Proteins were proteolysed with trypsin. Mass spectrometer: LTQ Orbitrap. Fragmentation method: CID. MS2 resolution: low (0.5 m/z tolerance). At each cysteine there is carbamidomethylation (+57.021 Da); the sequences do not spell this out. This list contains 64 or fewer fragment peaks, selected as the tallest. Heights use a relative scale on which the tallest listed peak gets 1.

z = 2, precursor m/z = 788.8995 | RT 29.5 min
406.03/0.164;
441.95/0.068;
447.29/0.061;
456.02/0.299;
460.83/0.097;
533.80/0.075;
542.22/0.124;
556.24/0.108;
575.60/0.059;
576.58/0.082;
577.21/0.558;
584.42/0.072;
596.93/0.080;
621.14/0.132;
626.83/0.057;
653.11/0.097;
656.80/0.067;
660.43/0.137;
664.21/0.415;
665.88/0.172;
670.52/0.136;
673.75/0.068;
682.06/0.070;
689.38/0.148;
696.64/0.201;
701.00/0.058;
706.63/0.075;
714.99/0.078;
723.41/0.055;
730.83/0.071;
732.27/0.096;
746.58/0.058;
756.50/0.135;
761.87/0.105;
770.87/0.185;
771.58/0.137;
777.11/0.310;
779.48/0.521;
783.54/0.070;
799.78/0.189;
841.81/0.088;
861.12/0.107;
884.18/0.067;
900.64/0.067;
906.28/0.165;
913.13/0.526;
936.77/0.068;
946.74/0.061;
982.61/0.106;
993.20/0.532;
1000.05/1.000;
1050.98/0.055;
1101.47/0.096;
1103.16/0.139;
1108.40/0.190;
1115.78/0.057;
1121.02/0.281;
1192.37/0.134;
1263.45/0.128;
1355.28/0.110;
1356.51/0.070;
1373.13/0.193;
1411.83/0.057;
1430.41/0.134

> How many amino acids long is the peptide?
It has 15 residues.

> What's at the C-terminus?
The residue is lysine (K).

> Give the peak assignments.
577.21 -> y5, 664.21 -> y6, 777.11 -> y7, 906.28 -> y8, 993.20 -> y9, 1192.37 -> y11, 596.93 -> y11++, 1263.45 -> y12, 696.64 -> y13++, 732.27 -> y14++, 456.02 -> b5, 913.13 -> b9, 1000.05 -> b10, 1430.41 -> b14, 653.11 -> b7-H2O, 1355.28 -> b13-H2O, 779.48 -> precursor-H2O++

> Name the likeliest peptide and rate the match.
LAEAAQSELSPFEGK
Match confidence: 0.99

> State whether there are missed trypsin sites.
It has none.